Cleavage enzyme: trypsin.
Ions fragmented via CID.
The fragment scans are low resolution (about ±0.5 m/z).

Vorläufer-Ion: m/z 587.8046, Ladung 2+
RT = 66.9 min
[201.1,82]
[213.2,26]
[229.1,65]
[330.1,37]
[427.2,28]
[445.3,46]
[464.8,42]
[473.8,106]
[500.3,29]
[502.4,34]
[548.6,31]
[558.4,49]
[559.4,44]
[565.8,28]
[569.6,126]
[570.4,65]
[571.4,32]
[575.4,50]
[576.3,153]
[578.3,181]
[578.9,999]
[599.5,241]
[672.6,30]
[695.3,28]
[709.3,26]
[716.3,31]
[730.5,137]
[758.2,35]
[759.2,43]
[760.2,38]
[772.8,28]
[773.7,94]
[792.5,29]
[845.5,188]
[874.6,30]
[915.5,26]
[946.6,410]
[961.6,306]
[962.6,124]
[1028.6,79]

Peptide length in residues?
Peptide length = 10 residues.

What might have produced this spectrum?
DLTDMPELIK
Estimated probability: 0.99

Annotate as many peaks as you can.
a2 (201.1) | b2 (229.1) | b4-18 (427.2) | b4 (445.3) | y8(2+) (473.8) | y4 (502.4) | b5-18 (558.4) | b5 (576.3) | prec-18(2+) (578.9) | y5 (599.5) | y6 (730.5) | y7 (845.5) | b8 (915.5) | y8 (946.6) | b9 (1028.6)